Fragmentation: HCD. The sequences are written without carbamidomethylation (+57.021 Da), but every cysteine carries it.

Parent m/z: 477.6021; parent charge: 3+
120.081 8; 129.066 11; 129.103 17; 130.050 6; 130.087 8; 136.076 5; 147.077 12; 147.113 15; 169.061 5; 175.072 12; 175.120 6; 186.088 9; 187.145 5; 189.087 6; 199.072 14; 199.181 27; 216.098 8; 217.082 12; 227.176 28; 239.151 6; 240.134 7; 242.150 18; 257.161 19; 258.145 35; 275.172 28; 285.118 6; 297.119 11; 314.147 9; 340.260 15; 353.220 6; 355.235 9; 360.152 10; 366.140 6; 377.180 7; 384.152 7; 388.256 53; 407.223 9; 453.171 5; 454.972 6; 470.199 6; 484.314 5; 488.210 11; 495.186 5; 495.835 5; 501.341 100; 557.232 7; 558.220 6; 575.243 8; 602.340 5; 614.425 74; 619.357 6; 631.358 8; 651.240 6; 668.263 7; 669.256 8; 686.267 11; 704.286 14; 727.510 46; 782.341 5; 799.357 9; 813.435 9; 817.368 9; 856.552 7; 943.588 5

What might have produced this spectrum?
SSQGQSELILLQK
ID confidence: 0.99

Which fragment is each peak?
y1-H2O at 129.103; y1-NH3 at 130.087; a2 at 147.077; y1 at 147.113; b2 at 175.072; int(QG) at 186.088; int(SE-CO) at 189.087; int(SE-H2O) at 199.072; int(LI-CO) at 199.181; int(SQ) at 216.098; int(SE) at 217.082; int(LI) at 227.176; int(LQ) at 242.150; y2-H2O at 257.161; y2-NH3 at 258.145; y2 at 275.172; b3-H2O at 285.118; int(QGQ) at 314.147; int(LIL) at 340.260; int(LLQ) at 355.235; b4 at 360.152; y3 at 388.256; b5-H2O at 470.199; y4-NH3 at 484.314; b5 at 488.210; y4 at 501.341; b6-H2O at 557.232; b6-NH3 at 558.220; b6 at 575.243; y5 at 614.425; b7 at 704.286; y6 at 727.510; b8-H2O at 799.357; b8 at 817.368; y7 at 856.552; y8 at 943.588

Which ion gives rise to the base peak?
What appears at m/z 501.341 is y4, namely the last 4 residues (LLQK), charge 1+.

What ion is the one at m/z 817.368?
Identity of m/z 817.368: b8 - the first 8 residues (SSQGQSEL), charge 1+.

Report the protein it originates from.
eIF5-mimic protein 1 (BZW2, Q9Y6E2), residues 333 to 345.